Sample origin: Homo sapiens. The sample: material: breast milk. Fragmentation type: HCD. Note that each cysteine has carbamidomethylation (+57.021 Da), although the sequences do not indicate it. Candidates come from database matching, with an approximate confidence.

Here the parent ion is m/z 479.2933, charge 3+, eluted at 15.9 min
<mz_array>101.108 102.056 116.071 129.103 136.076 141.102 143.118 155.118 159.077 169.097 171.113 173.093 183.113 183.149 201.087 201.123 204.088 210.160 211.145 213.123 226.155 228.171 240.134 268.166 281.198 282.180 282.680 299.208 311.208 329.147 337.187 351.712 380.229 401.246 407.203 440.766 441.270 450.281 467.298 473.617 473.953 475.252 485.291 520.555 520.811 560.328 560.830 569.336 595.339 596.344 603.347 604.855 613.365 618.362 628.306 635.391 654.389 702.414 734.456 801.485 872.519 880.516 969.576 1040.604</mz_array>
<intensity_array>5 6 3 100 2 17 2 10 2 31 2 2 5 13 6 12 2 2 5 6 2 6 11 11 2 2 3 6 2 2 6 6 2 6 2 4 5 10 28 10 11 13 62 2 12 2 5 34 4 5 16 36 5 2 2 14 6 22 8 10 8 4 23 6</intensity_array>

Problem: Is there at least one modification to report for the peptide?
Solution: No, none to report.

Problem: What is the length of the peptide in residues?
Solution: 14 residues long.

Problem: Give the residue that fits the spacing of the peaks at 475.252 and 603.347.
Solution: The interval measures 128.095 and matches lysine (K), residue mass 128.095.

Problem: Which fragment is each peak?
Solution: y9++ = 485.291, y12++ = 604.855, y11++ = 569.336, int(AP) = 169.097, b5 = 467.298, y9 = 969.576, y6 = 702.414, b3-H2O++ = 141.102, y5 = 603.347, b7 = 635.391, y4 = 475.252, y10++ = 520.811, p-NH3+++ M+1 = 473.953, int(VAP) = 268.166, int(APA) = 240.134, y7 = 801.485, p-NH3+++ = 473.617, y8 = 872.519, b8 = 734.456, b2 = 228.171, b3 = 299.208, y6++ = 351.712, imm(E) = 102.056, y2-H2O = 201.087, y13++ = 654.389, y10 = 1040.604, int(APAP) = 337.187, y7++ = 401.246, b2-NH3 = 211.145, a1 = 101.108, y12-NH3++ = 596.344, b6++ = 282.680, b3-NH3 = 282.180, int(VA) = 171.113, y11-H2O++ = 560.328, b3-H2O = 281.198, b2-H2O = 210.160, b7-NH3 = 618.362, int(VA-CO) = 143.118, y3-H2O = 329.147

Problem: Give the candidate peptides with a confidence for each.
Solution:
* KVAPAPAVVKKQEA (confidence 0.99)

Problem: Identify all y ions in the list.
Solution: y4, y5, y6, y7, y8, y9, y10, y11, y12 and y13.

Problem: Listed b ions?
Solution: b2, b3, b5, b6, b7 and b8.

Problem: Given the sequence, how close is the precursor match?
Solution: By calculation the m/z is 479.2926, which means an error of +1.5 ppm.